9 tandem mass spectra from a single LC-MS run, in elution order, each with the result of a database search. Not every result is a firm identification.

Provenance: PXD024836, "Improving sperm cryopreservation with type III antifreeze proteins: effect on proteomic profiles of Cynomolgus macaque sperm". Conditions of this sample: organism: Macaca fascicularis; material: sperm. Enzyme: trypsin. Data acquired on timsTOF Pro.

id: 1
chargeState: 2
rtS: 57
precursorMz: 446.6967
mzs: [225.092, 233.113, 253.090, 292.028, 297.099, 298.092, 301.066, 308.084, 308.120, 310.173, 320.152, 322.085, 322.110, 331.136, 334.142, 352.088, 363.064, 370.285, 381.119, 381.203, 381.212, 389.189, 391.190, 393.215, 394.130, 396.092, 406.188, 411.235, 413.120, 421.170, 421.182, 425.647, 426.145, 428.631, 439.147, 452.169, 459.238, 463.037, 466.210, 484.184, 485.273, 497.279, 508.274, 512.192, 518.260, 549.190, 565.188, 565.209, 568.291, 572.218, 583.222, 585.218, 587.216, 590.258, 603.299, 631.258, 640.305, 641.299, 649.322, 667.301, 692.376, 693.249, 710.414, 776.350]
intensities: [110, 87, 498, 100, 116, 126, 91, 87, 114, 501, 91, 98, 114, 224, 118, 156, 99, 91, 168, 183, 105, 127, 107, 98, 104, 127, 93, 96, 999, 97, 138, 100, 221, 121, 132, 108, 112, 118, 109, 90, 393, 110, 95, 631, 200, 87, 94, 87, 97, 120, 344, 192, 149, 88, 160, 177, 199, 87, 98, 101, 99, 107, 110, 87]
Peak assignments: y2 310.17; y3 381.21; y5 640.31; y6++ 389.19; b2 253.09; b3 413.12; b4 512.19; b5 583.22; b5-H2O 565.21; a2 225.09
Candidate: DHC[Carbamidomethyl]VAYK, about even, 45%; or something unlisted, about even, 55%

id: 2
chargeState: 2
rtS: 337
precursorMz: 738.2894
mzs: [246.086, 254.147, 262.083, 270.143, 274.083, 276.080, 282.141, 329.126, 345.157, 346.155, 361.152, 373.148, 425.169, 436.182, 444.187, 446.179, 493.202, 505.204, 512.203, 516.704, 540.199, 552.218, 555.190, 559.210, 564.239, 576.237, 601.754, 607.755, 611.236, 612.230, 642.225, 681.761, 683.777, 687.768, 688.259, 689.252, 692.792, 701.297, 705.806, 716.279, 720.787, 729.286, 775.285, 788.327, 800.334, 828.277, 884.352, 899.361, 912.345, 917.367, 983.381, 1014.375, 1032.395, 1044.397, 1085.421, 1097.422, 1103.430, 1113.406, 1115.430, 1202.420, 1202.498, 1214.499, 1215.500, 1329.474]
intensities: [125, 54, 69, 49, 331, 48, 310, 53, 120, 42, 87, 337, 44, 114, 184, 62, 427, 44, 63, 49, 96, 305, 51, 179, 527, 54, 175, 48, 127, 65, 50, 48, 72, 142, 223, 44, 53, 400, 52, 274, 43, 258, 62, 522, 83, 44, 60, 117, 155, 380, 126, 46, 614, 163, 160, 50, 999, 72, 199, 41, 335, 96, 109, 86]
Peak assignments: none
Candidate: none found

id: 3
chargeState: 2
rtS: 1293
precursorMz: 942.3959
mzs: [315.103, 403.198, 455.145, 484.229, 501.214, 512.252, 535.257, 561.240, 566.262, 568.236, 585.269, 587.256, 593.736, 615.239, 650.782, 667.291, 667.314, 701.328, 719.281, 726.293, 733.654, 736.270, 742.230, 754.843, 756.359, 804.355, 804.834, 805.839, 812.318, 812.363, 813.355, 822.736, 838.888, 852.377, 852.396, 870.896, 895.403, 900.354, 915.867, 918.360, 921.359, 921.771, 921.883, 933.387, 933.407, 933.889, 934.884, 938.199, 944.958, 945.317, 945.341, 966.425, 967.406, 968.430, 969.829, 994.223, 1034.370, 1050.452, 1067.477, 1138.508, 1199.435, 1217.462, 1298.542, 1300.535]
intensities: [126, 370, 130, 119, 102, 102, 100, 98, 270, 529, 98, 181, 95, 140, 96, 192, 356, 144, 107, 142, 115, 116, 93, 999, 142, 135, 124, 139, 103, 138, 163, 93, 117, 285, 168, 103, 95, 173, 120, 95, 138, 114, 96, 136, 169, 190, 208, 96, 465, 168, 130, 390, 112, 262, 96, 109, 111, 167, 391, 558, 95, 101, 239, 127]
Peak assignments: y3 403.20; y4 566.26; y5 667.31; y7 852.40; y8 966.43; y9 1067.48; y10 1138.51; y11 1298.54; y13++ 754.84; y14++ 812.36; b8 918.36; b11 1217.46; y9-NH3 1050.45; y10-NH3++ 561.24; b5-H2O 568.24; b8-H2O 900.35; b12-H2O 1300.54; parent-H2O++ 933.41; parent-NH3++ 933.89
Candidate: EMDPIC[Carbamidomethyl]ATNGQTYNNR, almost certain, 99%
Molecular formula: C75H118N24O29S2

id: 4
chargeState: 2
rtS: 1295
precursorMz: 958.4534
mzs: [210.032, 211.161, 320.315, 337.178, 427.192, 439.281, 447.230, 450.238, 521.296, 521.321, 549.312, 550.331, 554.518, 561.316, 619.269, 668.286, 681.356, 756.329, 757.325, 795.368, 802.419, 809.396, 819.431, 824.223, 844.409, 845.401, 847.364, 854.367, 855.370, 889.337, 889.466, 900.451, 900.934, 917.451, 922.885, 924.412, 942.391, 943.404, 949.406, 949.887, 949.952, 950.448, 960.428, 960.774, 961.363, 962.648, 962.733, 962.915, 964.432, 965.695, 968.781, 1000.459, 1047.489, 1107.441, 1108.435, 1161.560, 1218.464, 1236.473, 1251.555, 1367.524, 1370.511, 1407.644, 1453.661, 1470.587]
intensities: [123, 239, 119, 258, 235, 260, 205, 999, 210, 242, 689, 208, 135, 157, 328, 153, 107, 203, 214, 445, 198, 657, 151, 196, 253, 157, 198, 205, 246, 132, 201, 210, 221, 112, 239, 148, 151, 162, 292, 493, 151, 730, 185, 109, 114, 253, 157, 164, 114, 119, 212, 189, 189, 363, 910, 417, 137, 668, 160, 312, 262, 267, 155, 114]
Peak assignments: y4 447.23; y6 619.27; y7 756.33; y9 1000.46; y11 1251.56; y15++ 844.41; y16++ 900.93; b7 802.42; b9 1047.49; parent-NH3++ 949.95
Candidate: DLVHLSHNMLHGDGTNR, highly likely, 90%
Molecular formula: C79H126N28O26S

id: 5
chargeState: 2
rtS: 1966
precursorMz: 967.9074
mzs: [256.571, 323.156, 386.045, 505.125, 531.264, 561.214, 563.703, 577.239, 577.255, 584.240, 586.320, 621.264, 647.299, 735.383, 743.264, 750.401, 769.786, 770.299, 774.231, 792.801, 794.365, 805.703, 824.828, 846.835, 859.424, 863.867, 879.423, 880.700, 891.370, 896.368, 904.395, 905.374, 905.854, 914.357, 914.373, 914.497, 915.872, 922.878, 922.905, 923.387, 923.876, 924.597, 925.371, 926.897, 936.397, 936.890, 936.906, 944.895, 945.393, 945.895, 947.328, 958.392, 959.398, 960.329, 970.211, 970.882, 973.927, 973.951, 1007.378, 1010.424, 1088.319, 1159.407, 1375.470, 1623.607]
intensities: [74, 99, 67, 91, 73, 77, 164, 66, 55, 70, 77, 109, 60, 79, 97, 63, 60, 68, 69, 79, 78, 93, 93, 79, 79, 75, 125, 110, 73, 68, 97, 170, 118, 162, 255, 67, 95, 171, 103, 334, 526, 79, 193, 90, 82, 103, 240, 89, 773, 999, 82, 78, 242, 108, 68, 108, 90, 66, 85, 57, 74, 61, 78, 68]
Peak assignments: none
Candidate: none found

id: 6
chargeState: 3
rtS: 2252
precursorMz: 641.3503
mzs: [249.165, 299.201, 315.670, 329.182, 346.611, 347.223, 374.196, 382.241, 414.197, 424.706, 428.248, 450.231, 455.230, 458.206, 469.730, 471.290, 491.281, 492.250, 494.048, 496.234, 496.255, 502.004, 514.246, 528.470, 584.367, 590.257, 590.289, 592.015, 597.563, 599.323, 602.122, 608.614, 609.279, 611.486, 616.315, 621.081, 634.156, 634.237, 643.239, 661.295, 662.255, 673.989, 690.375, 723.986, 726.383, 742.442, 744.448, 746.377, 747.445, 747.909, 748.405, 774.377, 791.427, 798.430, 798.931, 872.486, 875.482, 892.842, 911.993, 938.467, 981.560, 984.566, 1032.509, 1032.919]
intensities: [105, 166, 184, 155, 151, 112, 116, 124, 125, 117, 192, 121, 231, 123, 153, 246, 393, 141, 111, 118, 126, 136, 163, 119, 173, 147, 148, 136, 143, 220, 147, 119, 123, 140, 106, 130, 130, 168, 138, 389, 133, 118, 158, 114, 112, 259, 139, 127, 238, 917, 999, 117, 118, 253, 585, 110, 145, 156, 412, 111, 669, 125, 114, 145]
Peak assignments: y3 347.22; y7 747.45; y9 981.56; y9++ 491.28; y11++ 599.32; y14++ 747.91; y15++ 798.43; y18++ 911.99; b5 428.25; y13-H2O++ 690.38; GGLT internal 329.18; PSLSE internal 514.25; y14++ 13C 748.41
Candidate: VGGLTPSLSEPHSTLVTVK, highly likely, 90%
Molecular formula: C85H144N22O28

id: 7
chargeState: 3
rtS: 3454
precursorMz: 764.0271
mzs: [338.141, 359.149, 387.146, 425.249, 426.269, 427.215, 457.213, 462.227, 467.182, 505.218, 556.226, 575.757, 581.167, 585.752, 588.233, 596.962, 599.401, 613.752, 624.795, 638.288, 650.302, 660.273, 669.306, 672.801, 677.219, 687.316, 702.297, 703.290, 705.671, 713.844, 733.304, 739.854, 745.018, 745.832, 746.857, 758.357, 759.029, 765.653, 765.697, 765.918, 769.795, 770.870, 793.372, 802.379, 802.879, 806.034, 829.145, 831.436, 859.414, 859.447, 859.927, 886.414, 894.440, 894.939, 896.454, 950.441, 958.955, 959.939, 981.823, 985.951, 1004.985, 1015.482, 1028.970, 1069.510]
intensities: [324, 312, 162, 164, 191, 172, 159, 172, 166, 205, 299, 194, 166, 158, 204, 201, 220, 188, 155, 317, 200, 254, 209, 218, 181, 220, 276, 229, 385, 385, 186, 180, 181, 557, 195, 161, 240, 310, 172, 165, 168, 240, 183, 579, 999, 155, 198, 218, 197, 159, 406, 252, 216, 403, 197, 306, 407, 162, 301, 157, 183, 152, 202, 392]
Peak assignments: y5 702.30; y7 886.41; y10++ 624.80; y12++ 745.83; y13++ 802.38; y15++ 894.44; y16++ 958.96; y20+++ 745.02; b8 687.32; y11-H2O++ 672.80; y12-CH4SO++ 713.84; y13-H2O++ 793.37; y16-NH3++ 950.44; y17-NH3++ 985.95; y18-H2O++ 1028.97; b7-H2O 556.23; b8-H2O 669.31; parent-NH3+++ 758.36; ALLQ internal 426.27; y13++ 13C 802.88; y15++ 13C 894.94
Candidate: GTGSAEALLQNAYQAIHNEM[Oxidation]R, highly likely, 90%
Molecular formula: C95H152N30O34S

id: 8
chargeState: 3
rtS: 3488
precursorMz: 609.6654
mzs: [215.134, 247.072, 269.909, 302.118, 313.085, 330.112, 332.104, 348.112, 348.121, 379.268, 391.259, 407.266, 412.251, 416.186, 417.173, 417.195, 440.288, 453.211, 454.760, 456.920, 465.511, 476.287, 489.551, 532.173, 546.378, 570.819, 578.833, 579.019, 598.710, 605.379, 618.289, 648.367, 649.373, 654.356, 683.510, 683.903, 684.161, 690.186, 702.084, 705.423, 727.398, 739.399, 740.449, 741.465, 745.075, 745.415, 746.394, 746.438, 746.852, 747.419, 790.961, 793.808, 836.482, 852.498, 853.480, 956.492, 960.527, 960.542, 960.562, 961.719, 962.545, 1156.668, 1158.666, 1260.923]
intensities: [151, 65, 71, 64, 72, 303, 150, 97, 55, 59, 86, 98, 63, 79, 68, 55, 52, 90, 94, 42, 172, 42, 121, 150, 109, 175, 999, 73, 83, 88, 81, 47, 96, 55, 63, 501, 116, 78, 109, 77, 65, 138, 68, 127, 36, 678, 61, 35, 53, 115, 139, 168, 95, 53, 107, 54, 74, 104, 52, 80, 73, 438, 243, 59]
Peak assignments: y6 648.37; y7 745.42; y9 960.54; y11 1156.67; y11++ 578.83; y13++ 683.90; y14++ 740.45; y15++ 790.96; b2 247.07; b3 348.12; y7-H2O 727.40; b3-H2O 330.11; PVSK internal 412.25
Candidate: DMTIPIPVSKPPVFTGK, highly likely, 90%
Molecular formula: C85H139N19O23S

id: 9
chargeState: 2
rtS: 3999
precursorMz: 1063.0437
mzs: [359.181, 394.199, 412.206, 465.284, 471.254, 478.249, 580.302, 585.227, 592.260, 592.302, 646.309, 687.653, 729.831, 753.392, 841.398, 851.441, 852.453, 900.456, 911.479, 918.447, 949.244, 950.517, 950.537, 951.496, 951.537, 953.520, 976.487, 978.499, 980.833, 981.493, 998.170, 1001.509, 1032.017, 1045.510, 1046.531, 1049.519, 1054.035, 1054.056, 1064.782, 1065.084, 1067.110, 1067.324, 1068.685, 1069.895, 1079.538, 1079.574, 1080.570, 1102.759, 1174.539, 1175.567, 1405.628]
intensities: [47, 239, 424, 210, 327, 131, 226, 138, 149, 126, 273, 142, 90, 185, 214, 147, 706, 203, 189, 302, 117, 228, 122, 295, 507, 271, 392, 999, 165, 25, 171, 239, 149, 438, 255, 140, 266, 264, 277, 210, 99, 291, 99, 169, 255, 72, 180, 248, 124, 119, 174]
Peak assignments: none
Candidate: no confident match